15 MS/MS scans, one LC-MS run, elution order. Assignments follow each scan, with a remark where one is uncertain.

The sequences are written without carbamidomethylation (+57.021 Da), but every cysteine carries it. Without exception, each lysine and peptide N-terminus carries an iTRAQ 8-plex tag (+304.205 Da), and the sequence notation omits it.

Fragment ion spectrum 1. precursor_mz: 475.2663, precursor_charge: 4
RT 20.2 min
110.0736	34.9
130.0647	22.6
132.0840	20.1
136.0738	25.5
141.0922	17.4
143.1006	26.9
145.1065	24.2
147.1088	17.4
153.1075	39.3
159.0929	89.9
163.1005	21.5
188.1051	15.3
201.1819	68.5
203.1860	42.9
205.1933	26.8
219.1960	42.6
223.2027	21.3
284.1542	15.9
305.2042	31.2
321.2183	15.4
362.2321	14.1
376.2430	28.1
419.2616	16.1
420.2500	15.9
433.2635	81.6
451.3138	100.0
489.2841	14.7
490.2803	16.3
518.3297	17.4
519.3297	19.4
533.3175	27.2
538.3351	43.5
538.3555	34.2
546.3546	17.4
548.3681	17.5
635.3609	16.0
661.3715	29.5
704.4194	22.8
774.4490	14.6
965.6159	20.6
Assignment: QLSAVGAWENSK
How sure: highly likely, 90%
Precursor error: -8.3 ppm | Backbone bonds with an ion: 5 of 11 | Measured neutral mass: 1897.036 Da
What each peak is: y1 451.3138 | W immonium 159.0929 | b1 433.2635 | y2 538.3555 | b4 704.4194 | b2 546.3546 | y3-NH3 635.3609

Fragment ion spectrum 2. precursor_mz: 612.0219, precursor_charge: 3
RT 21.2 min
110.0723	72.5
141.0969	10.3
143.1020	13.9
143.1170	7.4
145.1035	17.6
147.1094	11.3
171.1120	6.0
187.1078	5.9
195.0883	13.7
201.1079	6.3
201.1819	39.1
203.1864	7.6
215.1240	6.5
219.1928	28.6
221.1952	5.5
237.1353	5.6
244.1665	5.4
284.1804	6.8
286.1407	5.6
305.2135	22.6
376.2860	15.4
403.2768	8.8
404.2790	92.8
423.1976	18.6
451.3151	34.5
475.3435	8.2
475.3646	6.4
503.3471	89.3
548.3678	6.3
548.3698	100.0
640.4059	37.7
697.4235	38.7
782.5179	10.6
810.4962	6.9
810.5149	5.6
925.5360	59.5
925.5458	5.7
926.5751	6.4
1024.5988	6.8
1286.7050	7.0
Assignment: VVHGIDVFDPK
How sure: almost certain, 99%
Precursor error: -9.3 ppm | Backbone bonds with an ion: 9 of 10 | Measured neutral mass: 1833.044 Da
What each peak is: y2 548.3698 | b1 404.2790 | b2 503.3471 | H immonium 110.0723 | b6 925.5360 | b4 697.4235 | b3 640.4059 | y1 451.3151 | tag ion 305.2135 | internal-HGID 423.1976 | a1 376.2860 | internal-HG 195.0883 | a5 782.5179 | internal-GI-CO 143.1170 | b9 1286.7050 | b7 1024.5988 | internal-GI 171.1120 | internal-GID 286.1407 | b5 810.5149 | internal-VH 237.1353

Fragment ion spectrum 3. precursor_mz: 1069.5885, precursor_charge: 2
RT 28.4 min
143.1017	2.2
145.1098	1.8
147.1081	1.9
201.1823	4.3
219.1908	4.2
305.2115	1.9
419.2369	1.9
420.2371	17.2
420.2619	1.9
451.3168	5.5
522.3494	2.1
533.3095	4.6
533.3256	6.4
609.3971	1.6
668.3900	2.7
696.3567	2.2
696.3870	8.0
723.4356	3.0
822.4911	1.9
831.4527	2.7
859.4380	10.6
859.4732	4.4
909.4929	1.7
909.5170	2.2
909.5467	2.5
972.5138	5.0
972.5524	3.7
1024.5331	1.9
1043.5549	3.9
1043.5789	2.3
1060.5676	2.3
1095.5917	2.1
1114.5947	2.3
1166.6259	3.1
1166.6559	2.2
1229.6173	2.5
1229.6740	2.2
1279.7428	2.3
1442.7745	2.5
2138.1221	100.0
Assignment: DIYYIAADSVNSAK
How sure: almost certain, 99%
Precursor error: +5.0 ppm | Backbone bonds with an ion: 13 of 13 | Measured neutral mass: 2137.162 Da
What each peak is: b1 420.2371 | b4 859.4380 | b3 696.3870 | b2 533.3256 | y1 451.3168 | b5 972.5524 | y9 1166.6259 | y4 723.4356 | a3 668.3900 | a4 831.4527 | b8 1229.6173 | y11 1442.7745 | b6 1043.5789 | b7 1114.5947 | prec-H2O++ 1060.5676 | y6 909.5170 | y8 1095.5917 | y2 522.3494 | y5 822.4911 | tag ion 305.2115 | y3 609.3971

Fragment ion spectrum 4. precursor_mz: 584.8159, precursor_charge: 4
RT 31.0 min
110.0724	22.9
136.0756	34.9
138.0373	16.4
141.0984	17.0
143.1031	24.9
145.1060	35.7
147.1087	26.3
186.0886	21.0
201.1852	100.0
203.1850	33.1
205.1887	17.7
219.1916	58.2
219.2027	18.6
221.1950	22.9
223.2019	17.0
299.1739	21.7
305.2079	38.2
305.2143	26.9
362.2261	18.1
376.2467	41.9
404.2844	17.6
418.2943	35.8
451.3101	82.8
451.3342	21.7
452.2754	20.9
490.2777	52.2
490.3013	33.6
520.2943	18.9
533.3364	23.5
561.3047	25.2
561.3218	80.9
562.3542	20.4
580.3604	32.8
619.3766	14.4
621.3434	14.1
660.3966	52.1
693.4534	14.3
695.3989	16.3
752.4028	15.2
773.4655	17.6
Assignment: ANAVLNALAEGQQGDEK
How sure: almost certain, 99%
Precursor error: -10.6 ppm | Backbone bonds with an ion: 9 of 16 | Measured neutral mass: 2335.234 Da
What each peak is: y1 451.3101 | b3 561.3218 | b4 660.3966 | b1 376.2467 | b2 490.3013 | y2 580.3604 | a3 533.3364 | y2-H2O 562.3542 | b5 773.4655 | y3 695.3989 | y4 752.4028

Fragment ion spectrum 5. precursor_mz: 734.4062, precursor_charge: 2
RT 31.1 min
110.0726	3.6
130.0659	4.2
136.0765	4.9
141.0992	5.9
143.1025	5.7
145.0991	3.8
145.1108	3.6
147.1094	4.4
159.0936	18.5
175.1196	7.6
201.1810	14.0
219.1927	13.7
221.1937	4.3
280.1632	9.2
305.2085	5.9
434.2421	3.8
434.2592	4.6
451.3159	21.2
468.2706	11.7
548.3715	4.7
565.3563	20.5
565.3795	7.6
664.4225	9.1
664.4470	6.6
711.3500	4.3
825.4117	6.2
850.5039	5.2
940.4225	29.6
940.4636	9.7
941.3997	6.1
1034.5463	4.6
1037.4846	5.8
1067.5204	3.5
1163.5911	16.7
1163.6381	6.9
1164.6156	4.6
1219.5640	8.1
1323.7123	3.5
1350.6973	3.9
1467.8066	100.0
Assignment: ENYINELIR
How sure: highly likely, 90%
Precursor error: -3.9 ppm | Backbone bonds with an ion: 4 of 8 | Measured neutral mass: 1466.798 Da
What each peak is: b7-NH3 1163.5911 | y1 175.1196 | tag ion 305.2085 | Y immonium 136.0765 | y8 1034.5463 | b1 434.2592 | b3 711.3500 | b6 1067.5204

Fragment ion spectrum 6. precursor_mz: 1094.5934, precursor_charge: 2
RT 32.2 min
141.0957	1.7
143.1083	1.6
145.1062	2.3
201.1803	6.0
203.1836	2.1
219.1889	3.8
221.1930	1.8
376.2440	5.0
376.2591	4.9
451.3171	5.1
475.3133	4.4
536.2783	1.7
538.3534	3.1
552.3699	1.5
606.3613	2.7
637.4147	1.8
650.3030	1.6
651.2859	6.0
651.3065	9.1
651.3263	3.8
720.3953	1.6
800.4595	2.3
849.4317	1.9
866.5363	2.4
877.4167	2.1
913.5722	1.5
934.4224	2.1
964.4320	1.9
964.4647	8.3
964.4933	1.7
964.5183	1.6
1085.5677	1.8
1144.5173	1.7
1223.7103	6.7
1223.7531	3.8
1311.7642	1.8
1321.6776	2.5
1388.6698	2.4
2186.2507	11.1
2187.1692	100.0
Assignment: ACDPEGPLMLYVSK
How sure: almost certain, 99%
Precursor error: +8.8 ppm | Backbone bonds with an ion: 10 of 13 | Measured neutral mass: 2187.172 Da
What each peak is: b3 651.3065 | y1 451.3171 | b1 376.2440 | y2 538.3534 | b10 1388.6698 | b6 934.4224 | b5 877.4167 | y9 1311.7642 | prec-H2O++ 1085.5677 | y3 637.4147 | b2 536.2783 | y5 913.5722

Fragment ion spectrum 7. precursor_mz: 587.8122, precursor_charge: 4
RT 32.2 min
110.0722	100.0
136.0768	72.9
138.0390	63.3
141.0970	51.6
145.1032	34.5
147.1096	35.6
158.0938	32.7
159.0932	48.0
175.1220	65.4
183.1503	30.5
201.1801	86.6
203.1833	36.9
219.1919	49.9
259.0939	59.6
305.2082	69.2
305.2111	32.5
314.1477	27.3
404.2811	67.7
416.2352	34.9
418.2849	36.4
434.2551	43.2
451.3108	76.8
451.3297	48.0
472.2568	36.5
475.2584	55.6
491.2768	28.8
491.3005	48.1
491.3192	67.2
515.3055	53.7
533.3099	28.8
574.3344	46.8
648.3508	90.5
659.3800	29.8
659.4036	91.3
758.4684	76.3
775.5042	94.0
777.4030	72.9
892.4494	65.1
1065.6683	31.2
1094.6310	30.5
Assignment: IDDEAAMSLWHPNLK
How sure: highly likely, 90%
Precursor error: -11.0 ppm | Backbone bonds with an ion: 4 of 14 | Measured neutral mass: 2347.220 Da
What each peak is: H immonium 110.0722 | y4 775.5042 | b3 648.3508 | y1 451.3108 | y4-NH3 758.4684 | b4 777.4030 | b2-H2O 515.3055 | W immonium 159.0932 | tag ion 305.2111

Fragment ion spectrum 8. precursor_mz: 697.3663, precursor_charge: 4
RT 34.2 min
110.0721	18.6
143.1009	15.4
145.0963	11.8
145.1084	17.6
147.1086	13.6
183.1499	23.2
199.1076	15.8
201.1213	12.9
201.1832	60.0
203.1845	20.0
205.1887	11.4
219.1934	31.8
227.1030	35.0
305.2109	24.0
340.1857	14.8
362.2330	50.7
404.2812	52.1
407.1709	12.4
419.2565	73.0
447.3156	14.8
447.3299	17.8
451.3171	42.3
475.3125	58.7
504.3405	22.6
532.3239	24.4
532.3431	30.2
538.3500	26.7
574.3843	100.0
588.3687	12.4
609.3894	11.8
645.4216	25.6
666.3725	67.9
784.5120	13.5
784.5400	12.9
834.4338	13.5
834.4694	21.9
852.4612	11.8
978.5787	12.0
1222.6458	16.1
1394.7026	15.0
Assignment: VFDVSLADLQGDEDHSFRK
How sure: highly likely, 90%
Precursor error: -4.9 ppm | Backbone bonds with an ion: 6 of 18 | Measured neutral mass: 2785.436 Da
What each peak is: b3 666.3725 | b1 404.2812 | y1 451.3171 | tag ion 305.2109 | b5-H2O 834.4694 | H immonium 110.0721 | y7 1222.6458 | y9 1394.7026 | y5 978.5787

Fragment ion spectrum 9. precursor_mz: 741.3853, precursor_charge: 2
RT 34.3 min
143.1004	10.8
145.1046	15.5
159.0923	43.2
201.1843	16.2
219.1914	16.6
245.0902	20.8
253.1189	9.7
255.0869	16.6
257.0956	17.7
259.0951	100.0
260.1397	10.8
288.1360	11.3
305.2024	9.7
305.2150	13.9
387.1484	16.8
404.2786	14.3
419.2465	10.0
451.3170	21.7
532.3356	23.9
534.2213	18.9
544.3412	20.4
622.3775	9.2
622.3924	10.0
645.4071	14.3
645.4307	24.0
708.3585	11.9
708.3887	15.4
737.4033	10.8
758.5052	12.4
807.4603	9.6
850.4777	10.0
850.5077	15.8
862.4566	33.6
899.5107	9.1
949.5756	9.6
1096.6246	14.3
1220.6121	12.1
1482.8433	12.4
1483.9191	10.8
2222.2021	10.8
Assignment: VGSEANWATWG
How sure: highly likely, 90%
Precursor error: +20.7 ppm | Backbone bonds with an ion: 3 of 10 | Measured neutral mass: 1480.756 Da
What each peak is: W immonium 159.0923 | b6 862.4566 | b1 404.2786 | tag ion 305.2150 | b9 1220.6121

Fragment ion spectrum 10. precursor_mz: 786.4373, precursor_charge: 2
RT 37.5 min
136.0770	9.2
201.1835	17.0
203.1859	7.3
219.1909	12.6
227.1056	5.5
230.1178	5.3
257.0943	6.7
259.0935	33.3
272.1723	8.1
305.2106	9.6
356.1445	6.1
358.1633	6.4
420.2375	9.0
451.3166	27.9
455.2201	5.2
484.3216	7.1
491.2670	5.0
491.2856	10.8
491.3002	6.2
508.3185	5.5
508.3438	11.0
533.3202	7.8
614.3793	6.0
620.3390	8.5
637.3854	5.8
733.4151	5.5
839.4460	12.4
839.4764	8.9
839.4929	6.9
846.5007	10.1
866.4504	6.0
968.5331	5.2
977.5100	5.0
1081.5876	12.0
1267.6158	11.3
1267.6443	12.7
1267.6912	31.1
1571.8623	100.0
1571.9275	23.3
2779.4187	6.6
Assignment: WEIPEEVIPR
How sure: about even, 60%
Competing matches: WELLCDK - less likely, 25%
The evidence is split between these peptides.
Measured neutral mass: 1570.860 Da
What each peak is under the best match: y9 1081.5876 | b1 491.2856 | tag ion 305.2106 | y7++ 420.2375 | y7 839.4764 | b2 620.3390 | y2 272.1723 | y4 484.3216 | b3 733.4151

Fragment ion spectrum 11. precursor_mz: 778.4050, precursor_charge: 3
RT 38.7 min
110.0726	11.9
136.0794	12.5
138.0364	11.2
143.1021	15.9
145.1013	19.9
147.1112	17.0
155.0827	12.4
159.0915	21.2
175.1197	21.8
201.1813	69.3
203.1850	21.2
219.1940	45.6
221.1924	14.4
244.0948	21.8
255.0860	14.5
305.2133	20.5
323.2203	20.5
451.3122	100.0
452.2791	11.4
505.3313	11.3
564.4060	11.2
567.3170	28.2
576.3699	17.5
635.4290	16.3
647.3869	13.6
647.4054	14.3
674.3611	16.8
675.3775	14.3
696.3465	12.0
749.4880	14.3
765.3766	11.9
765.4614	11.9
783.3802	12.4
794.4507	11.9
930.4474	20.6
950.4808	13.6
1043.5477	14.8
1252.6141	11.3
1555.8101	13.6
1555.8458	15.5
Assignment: FDESFINENAINAIK
How sure: almost certain, 99%
Precursor error: -25.4 ppm | Backbone bonds with an ion: 10 of 14 | Measured neutral mass: 2332.193 Da
What each peak is: y1 451.3122 | b2 567.3170 | b5 930.4474 | tag ion 305.2133 | y3 635.4290 | b6 1043.5477 | y4 749.4880 | b4 783.3802 | b3 696.3465 | b4-H2O 765.3766 | b1 452.2791 | y2 564.4060

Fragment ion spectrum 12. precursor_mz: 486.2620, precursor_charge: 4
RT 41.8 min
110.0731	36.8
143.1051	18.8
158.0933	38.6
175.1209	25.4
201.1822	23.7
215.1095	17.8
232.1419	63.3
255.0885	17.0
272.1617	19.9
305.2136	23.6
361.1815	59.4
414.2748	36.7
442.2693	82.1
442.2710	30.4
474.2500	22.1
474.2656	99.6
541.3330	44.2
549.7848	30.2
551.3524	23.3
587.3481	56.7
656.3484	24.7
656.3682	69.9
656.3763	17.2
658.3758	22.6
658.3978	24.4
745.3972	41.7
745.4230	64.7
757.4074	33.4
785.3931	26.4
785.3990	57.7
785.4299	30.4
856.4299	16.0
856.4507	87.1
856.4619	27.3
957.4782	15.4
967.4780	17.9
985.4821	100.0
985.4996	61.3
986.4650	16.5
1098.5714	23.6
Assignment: HVDEAELVSALLEGR
How sure: almost certain, 99%
Precursor error: -14.7 ppm | Backbone bonds with an ion: 14 of 14 | Measured neutral mass: 1941.019 Da
What each peak is: b6 985.4821 | y4 474.2656 | b5 856.4507 | b3 656.3682 | y7 745.4230 | y2 232.1419 | y3 361.1815 | b4 785.3990 | y5 587.3481 | b2 541.3330 | y1-NH3 158.0933 | H immonium 110.0731 | a1 414.2748 | b1 442.2710 | b7++ 549.7848 | y1 175.1209 | y6 658.3978 | b7 1098.5714 | tag ion 305.2136 | internal-SAL 272.1617 | b6-H2O 967.4780

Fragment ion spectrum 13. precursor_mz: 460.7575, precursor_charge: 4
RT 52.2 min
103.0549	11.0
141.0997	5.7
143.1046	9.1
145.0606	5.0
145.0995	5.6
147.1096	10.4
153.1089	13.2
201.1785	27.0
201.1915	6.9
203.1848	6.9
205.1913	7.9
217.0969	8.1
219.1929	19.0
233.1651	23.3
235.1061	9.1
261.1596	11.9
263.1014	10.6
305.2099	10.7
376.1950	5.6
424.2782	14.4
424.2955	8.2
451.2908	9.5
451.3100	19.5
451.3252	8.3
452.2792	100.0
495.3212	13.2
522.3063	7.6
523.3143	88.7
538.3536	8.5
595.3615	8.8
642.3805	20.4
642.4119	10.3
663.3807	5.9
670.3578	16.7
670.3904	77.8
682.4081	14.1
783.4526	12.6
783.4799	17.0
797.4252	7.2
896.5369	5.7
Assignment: FAFILFDSGSK
How sure: almost certain, 99%
Precursor error: -20.8 ppm | Backbone bonds with an ion: 10 of 10 | Measured neutral mass: 1839.001 Da
What each peak is: b1 452.2792 | b2 523.3143 | b3 670.3904 | internal-FI-CO 233.1651 | a3 642.3805 | b4 783.4799 | a1 424.2782 | y4 682.4081 | a2 495.3212 | internal-FI 261.1596 | internal-FD 263.1014 | internal-FD-CO 235.1061 | y3 595.3615 | y2 538.3536 | y1 451.3252 | y5 797.4252 | b5 896.5369 | internal-SG 145.0606

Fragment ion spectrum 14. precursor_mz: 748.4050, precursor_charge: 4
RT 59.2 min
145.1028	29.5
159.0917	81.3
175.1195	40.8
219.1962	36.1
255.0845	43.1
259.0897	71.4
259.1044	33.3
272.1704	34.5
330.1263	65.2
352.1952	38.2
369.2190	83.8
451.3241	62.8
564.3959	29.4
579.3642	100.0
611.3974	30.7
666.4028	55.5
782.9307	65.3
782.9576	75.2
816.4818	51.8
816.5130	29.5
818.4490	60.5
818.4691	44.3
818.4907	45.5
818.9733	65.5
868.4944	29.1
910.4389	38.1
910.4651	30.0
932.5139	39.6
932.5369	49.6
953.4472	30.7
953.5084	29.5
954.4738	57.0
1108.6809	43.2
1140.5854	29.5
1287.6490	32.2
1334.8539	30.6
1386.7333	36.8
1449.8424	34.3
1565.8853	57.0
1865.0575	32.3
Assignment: NIDDHLQFVLGTESGMITSIVAAVR
How sure: about even, 60%
Measured neutral mass: 2989.591 Da
What each peak is: y8 816.4818 | y1 175.1195 | b9 1386.7333 | b8 1287.6490 | y6-NH3 611.3974 | b7 1140.5854

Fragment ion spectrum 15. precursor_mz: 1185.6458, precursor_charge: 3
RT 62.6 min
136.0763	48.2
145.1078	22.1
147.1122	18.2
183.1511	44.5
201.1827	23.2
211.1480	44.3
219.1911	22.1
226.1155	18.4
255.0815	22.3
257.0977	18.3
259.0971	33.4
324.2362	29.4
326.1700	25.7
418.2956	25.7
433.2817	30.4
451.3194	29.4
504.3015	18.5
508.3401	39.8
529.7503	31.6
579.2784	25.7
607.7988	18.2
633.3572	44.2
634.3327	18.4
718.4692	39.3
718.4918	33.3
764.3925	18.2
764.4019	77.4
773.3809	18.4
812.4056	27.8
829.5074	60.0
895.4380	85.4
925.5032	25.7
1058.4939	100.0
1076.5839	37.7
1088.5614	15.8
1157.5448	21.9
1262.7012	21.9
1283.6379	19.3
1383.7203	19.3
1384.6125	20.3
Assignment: GAAEMMYVGSTLPLLPIIMWDDQPIGK
How sure: highly likely, 90%
Precursor error: +8.6 ppm | Backbone bonds with an ion: 10 of 26 | Measured neutral mass: 3553.916 Da
What each peak is: b7 1058.4939 | b6 895.4380 | y5-NH3 829.5074 | Y immonium 136.0763 | b4 633.3572 | y2 508.3401 | y4 718.4692 | y7 1076.5839 | y1 451.3194 | b8 1157.5448 | b3 504.3015 | b5 764.3925

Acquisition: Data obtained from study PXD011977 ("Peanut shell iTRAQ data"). Taxonomy: Arachis hypogaea. Experimental condition: run type: fraction series; material: shell; extract: high-pH reversed-phase peptide fraction; itraq channels: mixed treatment conditions. The proteins were cleaved with trypsin. Spectra were acquired on TripleTOF 5600.